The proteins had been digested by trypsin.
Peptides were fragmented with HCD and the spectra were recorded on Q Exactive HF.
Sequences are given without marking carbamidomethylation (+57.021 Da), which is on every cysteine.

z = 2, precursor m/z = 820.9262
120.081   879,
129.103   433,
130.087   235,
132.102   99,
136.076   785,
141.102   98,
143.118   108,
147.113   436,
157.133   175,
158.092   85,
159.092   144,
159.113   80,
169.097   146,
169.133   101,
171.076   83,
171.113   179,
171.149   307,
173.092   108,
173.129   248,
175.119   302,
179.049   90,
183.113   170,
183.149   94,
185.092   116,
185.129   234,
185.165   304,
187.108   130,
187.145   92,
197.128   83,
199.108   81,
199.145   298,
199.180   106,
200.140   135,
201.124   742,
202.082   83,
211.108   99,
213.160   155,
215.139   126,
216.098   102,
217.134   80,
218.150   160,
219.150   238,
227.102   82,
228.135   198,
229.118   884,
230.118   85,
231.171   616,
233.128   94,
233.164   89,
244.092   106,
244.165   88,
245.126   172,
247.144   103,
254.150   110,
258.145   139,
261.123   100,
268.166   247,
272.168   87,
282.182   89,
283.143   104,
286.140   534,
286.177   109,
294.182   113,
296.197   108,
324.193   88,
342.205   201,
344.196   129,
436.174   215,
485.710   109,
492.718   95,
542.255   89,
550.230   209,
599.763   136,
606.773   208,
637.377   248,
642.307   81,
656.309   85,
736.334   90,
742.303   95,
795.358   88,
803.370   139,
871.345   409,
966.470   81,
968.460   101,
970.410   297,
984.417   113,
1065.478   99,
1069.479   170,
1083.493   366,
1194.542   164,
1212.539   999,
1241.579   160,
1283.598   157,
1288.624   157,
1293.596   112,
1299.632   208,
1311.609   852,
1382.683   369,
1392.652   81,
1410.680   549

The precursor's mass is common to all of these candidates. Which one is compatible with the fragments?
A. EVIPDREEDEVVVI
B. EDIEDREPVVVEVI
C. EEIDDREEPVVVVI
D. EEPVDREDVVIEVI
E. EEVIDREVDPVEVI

Candidate A. Ion matches (b and y): 13 for A, 7 for B, 7 for C, 6 for D and 3 for E.

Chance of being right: 99%
Peak annotations:
y1: 132.102
y2: 231.171
y11: 1299.632
b2: 229.118
b3: 342.205
b8: 968.460
b9: 1083.493
b9++: 542.255
b10: 1212.539
b10++: 606.773
b11: 1311.609
b11++: 656.309
b12: 1410.680
y2-H2O: 213.160
b2-H2O: 211.108
b3-H2O: 324.193
b9-H2O: 1065.478
b10-H2O: 1194.542
b11-H2O: 1293.596
b12-H2O: 1392.652
a2: 201.124
a12: 1382.683
internal PDREED: 742.303